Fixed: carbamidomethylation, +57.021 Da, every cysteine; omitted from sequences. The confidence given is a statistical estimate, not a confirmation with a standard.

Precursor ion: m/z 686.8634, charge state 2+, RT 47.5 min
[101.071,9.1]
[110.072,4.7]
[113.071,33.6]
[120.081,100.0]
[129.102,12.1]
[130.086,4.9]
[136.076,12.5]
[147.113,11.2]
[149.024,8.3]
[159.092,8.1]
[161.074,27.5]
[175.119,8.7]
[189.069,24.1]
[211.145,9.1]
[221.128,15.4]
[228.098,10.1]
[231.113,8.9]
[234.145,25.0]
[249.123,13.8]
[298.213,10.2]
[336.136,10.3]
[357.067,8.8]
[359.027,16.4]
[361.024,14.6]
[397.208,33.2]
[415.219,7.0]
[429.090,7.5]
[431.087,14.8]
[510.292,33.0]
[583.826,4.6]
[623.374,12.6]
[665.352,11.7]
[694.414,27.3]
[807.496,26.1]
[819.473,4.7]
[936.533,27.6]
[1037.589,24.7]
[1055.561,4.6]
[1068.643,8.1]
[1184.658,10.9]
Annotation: 147.113: y1 +K; 234.145: y2 +S; 397.208: y3 +Y; 510.292: y4 +L; 623.374: y5 +I; 694.414: y6 +A; 807.496: y7 +L; 936.533: y8 +E; 1037.589: y9 +T; 1184.658: y10 +F; 189.069: b2 +GM; 336.136: b3 +F; 129.102: y1-H2O; 130.086: y1-NH3; 583.826: y10-H2O 2+; 161.074: a2; 221.128: internal-FT-CO; 231.113: internal-FT-H2O; 249.123: internal-FT; 298.213: internal-LAI; 415.219: internal-TELA; 120.081: imm F; 136.076: imm Y
Ranking:
- GMFTELAILYSK (99%)
Molecular formula: C64H101N13O18S
Theoretical neutral mass: 1371.7108 Da
Mass error: +1.0 ppm
Explained intensity: 73%
Cleavages seen: 10 of 11
Measured neutral mass: 1371.712 Da
Stretches of unproven order: G1-M2

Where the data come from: Sample species: Homo sapiens. Experimental condition: run type: fraction series; strain: Hep3B; material: cells; health: hepatocellular carcinoma; method: Q Exactive, data-dependent LC-MS/MS; fraction: fraction 16. The experiment used HCD for fragmentation.